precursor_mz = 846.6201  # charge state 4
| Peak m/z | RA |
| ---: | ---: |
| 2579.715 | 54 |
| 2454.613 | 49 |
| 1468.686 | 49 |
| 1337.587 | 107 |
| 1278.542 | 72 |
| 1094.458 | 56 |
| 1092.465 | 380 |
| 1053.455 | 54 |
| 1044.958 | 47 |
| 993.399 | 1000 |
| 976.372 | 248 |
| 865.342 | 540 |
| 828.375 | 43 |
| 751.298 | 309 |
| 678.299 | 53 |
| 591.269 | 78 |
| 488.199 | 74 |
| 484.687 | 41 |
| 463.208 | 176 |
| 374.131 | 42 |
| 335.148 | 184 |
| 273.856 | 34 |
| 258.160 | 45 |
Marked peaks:
335.148 y2
463.208 y3
591.269 y4
751.298 y5
865.342 y6
993.399 y7
1092.465 y8
1278.542 y9
678.299 b12^2
1468.686 b13
1053.455 b19^2
976.372 y7-17
1337.587 b12-18
1044.958 b19-17^2
374.131 NSGD internal
Candidate peptides:
#1 LSSQC[+57.0215]LHQNGETLYNSGDTWVQNC[+57.0215]QQC[+57.0215]R (0.90)
Molecular formula: C137H211N45O50S3
Precursor mass error: -0.0 ppm
Matched intensity: 89%
Cleavages seen: 10 of 27
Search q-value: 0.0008
Species: Homo sapiens
Observed mass: 3382.451 Da

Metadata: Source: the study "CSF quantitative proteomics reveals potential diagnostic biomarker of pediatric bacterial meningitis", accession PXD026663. Derived from Homo sapiens. Label-free proteomics of cerebrospinal fluid from children with bacterial meningitis, viral meningitis and non-infected hospital controls. The aim is to find proteins that distinguish bacterial meningitis from the other groups as diagnostic biomarkers. Sample details: material: cerebrospinal fluid. enzyme=trypsin. The peptides were measured on Q Exactive. The software merged each recognised isotope cluster into one peak at charge 1.